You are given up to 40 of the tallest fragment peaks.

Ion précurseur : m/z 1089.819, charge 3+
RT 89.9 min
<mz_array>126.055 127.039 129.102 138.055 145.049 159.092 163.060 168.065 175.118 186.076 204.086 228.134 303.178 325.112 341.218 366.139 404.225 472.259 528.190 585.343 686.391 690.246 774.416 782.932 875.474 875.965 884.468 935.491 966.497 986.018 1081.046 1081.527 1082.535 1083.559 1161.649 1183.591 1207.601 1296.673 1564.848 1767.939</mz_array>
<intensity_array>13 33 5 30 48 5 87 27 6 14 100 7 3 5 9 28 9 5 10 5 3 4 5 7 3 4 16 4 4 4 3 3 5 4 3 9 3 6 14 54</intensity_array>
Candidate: LNLMLTFTN(HexNAc2Hex8)ITQR
Estimated confidence: 0.90
Other candidates: nothing close
Explained intensity: 58%
Precursor neutral mass: 3266.435 Da
Stretches of unproven order: L1-N2, F7-I10
Fragment ions: 138.055 is ox HexNAc fragment | 168.065 is ox HexNAc-2H2O | 175.118 is y1 | 186.076 is ox HexNAc-H2O | 204.086 is ox HexNAc | 228.134 is b2 | 303.178 is y2 | 341.218 is b3 | 366.139 is ox HexHexNAc | 404.225 is y3 | 472.259 is b4 | 528.190 is ox Hex2HexNAc | 585.343 is b5 | 686.391 is b6 | 782.932 is Y0^2 | 884.468 is Y1^2 | 986.018 is Y2^2 | 1564.848 is Y0 | 1767.939 is Y1

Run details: Conditions of this sample: material: tempeh; extract: SDS lysate, S-Trap tryptic peptides. The peptides result from digestion with trypsin. MS2 spectra: HCD, acquired on Orbitrap Exploris 480.